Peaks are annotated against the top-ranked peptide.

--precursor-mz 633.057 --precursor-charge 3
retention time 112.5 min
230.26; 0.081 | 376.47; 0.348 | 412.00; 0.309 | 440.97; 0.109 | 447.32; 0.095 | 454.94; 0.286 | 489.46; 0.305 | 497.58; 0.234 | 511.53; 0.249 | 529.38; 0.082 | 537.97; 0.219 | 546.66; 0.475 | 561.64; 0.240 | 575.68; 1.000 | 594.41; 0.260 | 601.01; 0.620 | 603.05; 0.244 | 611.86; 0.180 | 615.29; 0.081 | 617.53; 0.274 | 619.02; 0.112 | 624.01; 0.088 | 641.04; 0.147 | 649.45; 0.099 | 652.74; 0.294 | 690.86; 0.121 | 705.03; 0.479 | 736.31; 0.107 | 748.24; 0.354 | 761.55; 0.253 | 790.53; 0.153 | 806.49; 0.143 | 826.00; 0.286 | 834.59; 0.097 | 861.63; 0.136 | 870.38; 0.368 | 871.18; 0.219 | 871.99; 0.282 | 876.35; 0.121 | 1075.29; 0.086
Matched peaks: y1 +K[TMT6plex] at 376.47; y2 +L at 489.46; y3 +Q at 617.53; y4 +M at 748.24; b4^2 at 454.94; b5^2 +I at 511.53; b6^2 +Q at 575.68; b7^2 +M at 641.04; b8^2 +Q at 705.03; b9^2 +L at 761.55
Best hit: [TMT6plex]-K[TMT6plex]FSSIQMQLK[TMT6plex]
Confidence: 0.99
Modified residues: a TMT 6/10/11-plex tag on the N-terminus, a TMT 6/10/11-plex tag on K1 and a TMT 6/10/11-plex tag on K10; Calculated monoisotopic mass: 1896.1475 Da; Precursor neutral mass: 1896.149 Da; Residues whose order the peaks leave open: K1-S4

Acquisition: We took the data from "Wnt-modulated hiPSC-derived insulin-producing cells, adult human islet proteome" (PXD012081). The sample analysed here came from Homo sapiens. Sample conditions: run type: fraction series; material: hiPSC-derived pancreatic endocrine cells and adult pancreatic islets (mixed in TMT pool); extract: basic pH reversed-phase peptide fraction. Proteins were subjected to digestion with trypsin. Tandem mass spectra were obtained on Orbitrap Fusion by means of CID fragmentation. Fragment tolerance: 0.5 m/z.